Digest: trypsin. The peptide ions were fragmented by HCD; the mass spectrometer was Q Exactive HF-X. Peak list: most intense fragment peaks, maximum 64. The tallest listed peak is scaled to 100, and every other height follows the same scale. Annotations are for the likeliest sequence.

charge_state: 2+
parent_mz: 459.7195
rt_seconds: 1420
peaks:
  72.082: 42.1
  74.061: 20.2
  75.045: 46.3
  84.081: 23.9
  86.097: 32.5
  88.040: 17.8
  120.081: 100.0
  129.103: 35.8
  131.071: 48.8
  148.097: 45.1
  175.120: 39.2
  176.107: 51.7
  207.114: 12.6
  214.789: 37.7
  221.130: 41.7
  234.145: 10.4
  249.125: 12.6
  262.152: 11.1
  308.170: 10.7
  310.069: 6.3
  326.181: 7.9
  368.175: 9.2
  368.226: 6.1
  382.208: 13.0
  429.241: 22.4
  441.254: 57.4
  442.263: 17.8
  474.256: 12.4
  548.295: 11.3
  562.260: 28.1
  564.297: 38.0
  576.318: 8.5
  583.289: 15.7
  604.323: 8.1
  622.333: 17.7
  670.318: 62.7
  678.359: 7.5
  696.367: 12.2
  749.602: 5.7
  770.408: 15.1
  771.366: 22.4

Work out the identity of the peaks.
175.120 [y1], 583.289 [y5], 670.318 [y6], 771.366 [y7], 249.125 [b2], 221.130 [a2], 74.061 [imm T], 120.081 [imm F]

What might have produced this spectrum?
- FTSGTSYR | 95%

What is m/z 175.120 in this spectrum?
Ion: y1. m/z: 175.120. Corresponds to the last residue (R), charge 1+.